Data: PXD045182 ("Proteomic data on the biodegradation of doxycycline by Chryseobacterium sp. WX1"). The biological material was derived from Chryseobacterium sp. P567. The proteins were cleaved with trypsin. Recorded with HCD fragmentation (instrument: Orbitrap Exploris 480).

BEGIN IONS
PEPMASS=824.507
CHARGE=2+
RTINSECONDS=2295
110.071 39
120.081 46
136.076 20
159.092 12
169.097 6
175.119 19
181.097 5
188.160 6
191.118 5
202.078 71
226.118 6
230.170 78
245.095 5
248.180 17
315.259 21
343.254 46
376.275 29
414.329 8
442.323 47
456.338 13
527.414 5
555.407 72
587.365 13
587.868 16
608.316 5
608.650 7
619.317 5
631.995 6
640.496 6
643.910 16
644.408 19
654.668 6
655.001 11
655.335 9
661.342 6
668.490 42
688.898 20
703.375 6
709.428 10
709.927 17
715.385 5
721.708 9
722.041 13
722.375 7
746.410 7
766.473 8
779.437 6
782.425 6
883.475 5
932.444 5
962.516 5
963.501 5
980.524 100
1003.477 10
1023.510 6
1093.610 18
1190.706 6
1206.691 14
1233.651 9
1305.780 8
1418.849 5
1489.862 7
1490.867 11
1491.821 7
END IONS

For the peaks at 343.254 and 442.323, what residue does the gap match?
A difference of 99.069 is observed; it matches valine (V), residue mass 99.068.

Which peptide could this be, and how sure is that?
(tmt)-LVIIPTYNEK(tmt) (high)

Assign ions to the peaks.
{"y1": 376.28, "y4": 782.43, "y5": 883.48, "y6": 980.52, "y7": 1093.61, "y8": 1206.69, "b1": 343.25, "b2": 442.32, "b3": 555.41, "b4": 668.49, "y6-H2O": 962.52, "y6-NH3": 963.50, "a1": 315.26, "a2": 414.33, "a3": 527.41, "a4": 640.50, "immonium Y": 136.08, "tag ion": 230.17}

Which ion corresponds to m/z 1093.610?
The ion at m/z 1093.610 is y7, corresponding to the last 7 residues (IPTYNEK), charge 1+.

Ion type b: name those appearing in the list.
b1, b2, b3 and b4.